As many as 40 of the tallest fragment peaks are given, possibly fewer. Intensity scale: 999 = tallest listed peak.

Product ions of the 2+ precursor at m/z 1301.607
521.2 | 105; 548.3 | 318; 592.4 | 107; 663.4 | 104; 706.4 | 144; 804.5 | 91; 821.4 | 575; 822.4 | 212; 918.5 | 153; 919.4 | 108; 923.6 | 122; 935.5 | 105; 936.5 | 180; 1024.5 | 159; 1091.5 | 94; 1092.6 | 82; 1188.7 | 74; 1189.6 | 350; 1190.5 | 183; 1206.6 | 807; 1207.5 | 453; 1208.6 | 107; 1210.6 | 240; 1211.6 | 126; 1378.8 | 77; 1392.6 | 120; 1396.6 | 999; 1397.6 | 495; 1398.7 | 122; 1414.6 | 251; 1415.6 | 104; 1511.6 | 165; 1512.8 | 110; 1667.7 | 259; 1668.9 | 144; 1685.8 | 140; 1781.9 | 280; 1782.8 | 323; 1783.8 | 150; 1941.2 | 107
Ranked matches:
  [+229.1629]-QYANDNGVDGEWTYD[-18.0106]DATK[+229.1629] - 70%
  [+229.1629]-QYANDNGVDGEWTYDD[-18.0106]ATK[+229.1629] - 10%
  [+229.1629]-QYANDNGVDGEWT[-18.0106]YDDATK[+229.1629] - 5%
Species: Streptococcus sp.
Observed mass: 2601.199 Da
Peaks accounted for for the first candidate: 521.2 (b2), 548.3 (y3), 592.4 (b3), 663.4 (y4), 706.4 (b4), 804.5 (b5-NH3), 821.4 (b5), 822.4 (b5 isotope), 918.5 (b6-NH3), 919.4 (b6-NH3 isotope), 923.6 (y6), 935.5 (b6), 1024.5 (y7), 1091.5 (b8), 1092.6 (b8 isotope), 1188.7 (b9-H2O), 1189.6 (b9-NH3), 1190.5 (b9-NH3 isotope), 1206.6 (b9), 1207.5 (b9 isotope), 1210.6 (y8), 1211.6 (y8 isotope), 1378.8 (y10-H2O), 1392.6 (b11), 1396.6 (y10), 1397.6 (y10 isotope), 1511.6 (y11), 1512.8 (y11 isotope), 1667.7 (y13), 1668.9 (y13 isotope), 1781.9 (y14), 1782.8 (y14 isotope)

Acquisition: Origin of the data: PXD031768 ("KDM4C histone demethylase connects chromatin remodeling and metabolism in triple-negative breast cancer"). The sample is from Homo sapiens. Experimental condition: extract: KDM4C chromatin immunoprecipitation (RIME). Protein digestion was performed with trypsin. Instrument used: LTQ Orbitrap Velos. Fragmentation used: CID. MS2 resolution: low (0.5 m/z tolerance).